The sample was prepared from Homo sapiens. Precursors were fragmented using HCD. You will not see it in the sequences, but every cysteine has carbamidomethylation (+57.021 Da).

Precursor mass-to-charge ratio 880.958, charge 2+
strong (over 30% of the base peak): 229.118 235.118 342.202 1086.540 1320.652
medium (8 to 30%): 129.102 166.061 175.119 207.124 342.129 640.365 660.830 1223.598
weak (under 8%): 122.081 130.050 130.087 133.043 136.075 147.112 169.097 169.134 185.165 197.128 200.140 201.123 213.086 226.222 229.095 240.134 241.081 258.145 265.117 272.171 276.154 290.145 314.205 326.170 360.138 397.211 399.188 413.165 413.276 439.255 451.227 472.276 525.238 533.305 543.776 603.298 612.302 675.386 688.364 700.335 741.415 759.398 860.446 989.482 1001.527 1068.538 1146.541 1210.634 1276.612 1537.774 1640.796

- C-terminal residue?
  R = arginine.

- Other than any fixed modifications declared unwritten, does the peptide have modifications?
  No, there is none to report.

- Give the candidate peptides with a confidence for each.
  VELVPHPETAPTTVDR
Certainty: 99%

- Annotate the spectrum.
  169.097 = int AP, 169.134 = int VP-CO, 175.119 = y1, 197.128 = int VP, 201.123 = a2, 207.124 = int PH-CO, 229.118 = b2, 235.118 = int PH, 290.145 = y2, 314.205 = a3, 342.202 = b3, 399.188 = int PETA, 439.255 = int ELVP, 543.776 = y10 2+, 603.298 = y11-H2O 2+, 612.302 = y11 2+, 660.830 = y12 2+, 675.386 = b6, 688.364 = y6, 759.398 = y7, 860.446 = y8, 989.482 = y9, 1068.538 = y10-H2O, 1086.540 = y10, 1223.598 = y11, 1320.652 = y12

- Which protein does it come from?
  Lambda-crystallin homolog (CRYL1, Q9Y2S2), residues 156 to 171.

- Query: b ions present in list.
  b2, b3 and b6.